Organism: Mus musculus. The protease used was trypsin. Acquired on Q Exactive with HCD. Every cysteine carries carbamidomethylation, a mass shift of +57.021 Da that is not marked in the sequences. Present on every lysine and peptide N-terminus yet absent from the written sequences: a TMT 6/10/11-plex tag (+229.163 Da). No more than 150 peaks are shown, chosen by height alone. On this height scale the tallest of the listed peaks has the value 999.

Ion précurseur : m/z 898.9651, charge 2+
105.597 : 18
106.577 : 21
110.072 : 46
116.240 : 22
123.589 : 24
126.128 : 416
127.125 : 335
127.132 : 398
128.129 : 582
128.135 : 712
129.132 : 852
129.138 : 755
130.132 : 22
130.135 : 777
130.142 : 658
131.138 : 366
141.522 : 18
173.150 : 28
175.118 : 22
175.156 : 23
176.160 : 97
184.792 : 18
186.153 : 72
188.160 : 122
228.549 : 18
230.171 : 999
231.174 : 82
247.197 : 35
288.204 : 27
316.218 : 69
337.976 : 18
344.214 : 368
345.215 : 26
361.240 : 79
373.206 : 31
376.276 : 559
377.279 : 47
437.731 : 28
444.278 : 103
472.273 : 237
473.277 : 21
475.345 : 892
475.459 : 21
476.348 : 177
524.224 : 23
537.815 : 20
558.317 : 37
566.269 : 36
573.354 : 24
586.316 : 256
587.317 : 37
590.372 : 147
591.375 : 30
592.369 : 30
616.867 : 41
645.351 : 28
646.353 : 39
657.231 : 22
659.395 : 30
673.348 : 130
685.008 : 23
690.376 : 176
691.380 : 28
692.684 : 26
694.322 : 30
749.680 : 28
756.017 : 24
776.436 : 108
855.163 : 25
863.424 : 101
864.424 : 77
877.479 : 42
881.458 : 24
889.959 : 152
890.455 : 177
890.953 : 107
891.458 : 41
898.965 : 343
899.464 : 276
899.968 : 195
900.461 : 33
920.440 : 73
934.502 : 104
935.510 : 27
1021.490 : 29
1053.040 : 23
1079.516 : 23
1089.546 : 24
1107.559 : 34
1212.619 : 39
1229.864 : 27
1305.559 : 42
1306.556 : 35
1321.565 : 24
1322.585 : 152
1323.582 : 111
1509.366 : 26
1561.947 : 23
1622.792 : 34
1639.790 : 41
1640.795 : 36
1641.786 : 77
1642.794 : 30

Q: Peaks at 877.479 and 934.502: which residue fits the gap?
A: The observed gap, 57.023, agrees with the residue mass of glycine (G), 57.021.

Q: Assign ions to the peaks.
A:
ion	m/z
y1	376.28
y2	475.35
y3	590.37
y5	776.44
y6	877.48
y7	934.50
b1	344.21
b2	472.27
b3	586.32
b4	673.35
b5	863.42
b6	920.44
b7	1021.49
b10	1322.59
y8-17	1107.56
b10-17	1305.56
a1	316.22
a2	444.28
a3	558.32
a4	645.35
parent-18^2	889.96
parent^2	898.97
whole tag	230.17
tag reporter	126.13
tag reporter	127.13
tag reporter	127.13
tag reporter	128.13
tag reporter	128.14
tag reporter	129.13
tag reporter	129.14
tag reporter	130.13
tag reporter	130.14
tag reporter	130.14
tag reporter	131.14
whole tag+i	231.17
b1+i	345.22
y1+i	377.28
b2+i	473.28
y2+i	476.35
b3+i	587.32
y3+i	591.38
b5+i	864.42
parent-18^2+i	890.46
parent-18^2+2i	890.95
parent-18^2+3i	891.46
parent^2+i	899.46
parent^2+2i	899.97
y7+i	935.51
b10-17+i	1306.56
b10+i	1323.58

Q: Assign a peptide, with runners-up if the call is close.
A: {"NQNSW(kyn)GTGEDVK": "strong"}

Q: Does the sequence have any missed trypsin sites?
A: Zero missed sites.

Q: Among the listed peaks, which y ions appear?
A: y1, y2, y3, y5, y6 and y7.